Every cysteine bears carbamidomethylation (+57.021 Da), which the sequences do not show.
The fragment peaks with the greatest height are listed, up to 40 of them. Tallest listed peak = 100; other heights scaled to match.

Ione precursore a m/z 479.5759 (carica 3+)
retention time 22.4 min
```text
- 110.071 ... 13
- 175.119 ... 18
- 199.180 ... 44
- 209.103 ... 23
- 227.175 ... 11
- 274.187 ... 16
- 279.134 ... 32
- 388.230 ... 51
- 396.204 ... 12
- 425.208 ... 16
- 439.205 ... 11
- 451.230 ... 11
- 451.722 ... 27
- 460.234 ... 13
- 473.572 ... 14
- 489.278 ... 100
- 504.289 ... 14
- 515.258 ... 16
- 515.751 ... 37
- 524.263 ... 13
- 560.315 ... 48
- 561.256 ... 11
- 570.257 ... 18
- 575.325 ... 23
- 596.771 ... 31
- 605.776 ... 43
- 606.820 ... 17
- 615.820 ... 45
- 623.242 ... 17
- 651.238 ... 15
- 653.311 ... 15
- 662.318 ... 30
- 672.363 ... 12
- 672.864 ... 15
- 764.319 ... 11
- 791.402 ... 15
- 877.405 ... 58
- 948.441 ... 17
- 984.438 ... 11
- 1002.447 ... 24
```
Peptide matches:
1. LLAHTN(-nh3)DEATNVR, 0.70
Annotation: imm(H) 110.07, y1 175.12, a2 199.18, internal AH 209.10, b2 227.18, y2 274.19, y3 388.23, b8^2+ 439.21, p-H2O^3+ 473.57, y4 489.28, y5 560.32, y10-H2O^2+ 561.26, y10^2+ 570.26, y11-H2O^2+ 596.77, y11^2+ 605.78, y12-H2O^2+ 653.31, y12^2+ 662.32, b8 877.41, b9 948.44, y9-H2O 984.44, y9 1002.45

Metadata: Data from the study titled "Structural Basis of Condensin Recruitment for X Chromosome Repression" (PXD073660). Sample organism: Caenorhabditis elegans. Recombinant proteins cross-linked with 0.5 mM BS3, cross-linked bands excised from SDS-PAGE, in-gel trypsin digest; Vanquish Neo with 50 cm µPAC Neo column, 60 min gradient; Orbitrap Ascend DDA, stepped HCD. The sample: treatment: BS3 cross-linking; dose: 0.5 mM BS3; extract: in-gel trypsin digest of cross-linked bands. Proteolysis was carried out with trypsin. The mass spectrometer was Orbitrap Ascend.